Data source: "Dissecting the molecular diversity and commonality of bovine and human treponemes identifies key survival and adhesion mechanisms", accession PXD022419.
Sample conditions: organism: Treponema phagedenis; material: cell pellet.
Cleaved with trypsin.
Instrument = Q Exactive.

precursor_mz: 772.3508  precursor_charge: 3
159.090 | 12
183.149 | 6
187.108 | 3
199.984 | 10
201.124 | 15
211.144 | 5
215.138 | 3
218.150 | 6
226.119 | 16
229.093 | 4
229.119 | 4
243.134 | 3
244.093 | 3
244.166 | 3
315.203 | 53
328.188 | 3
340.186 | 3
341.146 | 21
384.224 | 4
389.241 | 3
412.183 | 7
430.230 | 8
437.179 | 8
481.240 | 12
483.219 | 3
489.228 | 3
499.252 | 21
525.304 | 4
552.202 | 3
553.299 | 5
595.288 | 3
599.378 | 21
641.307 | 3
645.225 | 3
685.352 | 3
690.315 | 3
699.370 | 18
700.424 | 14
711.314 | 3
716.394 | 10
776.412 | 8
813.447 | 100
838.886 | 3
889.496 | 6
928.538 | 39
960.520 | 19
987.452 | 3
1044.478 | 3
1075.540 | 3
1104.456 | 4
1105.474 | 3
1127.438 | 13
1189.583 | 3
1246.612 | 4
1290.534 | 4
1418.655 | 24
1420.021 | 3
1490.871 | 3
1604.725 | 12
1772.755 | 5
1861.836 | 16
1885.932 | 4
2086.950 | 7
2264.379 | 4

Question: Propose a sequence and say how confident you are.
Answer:
* GGNPQDAAWGDGNDFPGTKDPAK | 99%

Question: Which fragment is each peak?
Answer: 218.150: y2, 315.203: y3, 430.230: y4, 716.394: y7, 813.447: y8, 960.520: y9, 1075.540: y10, 1189.583: y11, 1246.612: y12, 1418.655: y14, 1604.725: y15, 1861.836: y18, 2086.950: y20, 229.093: b3, 201.124: y2-17, 699.370: y7-17, 437.179: b5-17, 552.202: b6-17, 226.119: internal PQ, 244.093: internal QD, 341.146: internal PQD, 384.224: internal PGTK, 412.183: internal PQDA, 483.219: internal PQDAA, 499.252: internal PGTKD, 159.090: imm W

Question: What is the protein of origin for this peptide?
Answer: Sulfatase-modifying factor enzyme-like domain-containing protein (TPHV1_80003, A0A0B7H1Y9, Treponema phagedenis), residues 214 to 236.

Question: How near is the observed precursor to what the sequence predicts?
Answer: Using the theoretical m/z of 772.3490, one obtains an error of +2.4 ppm.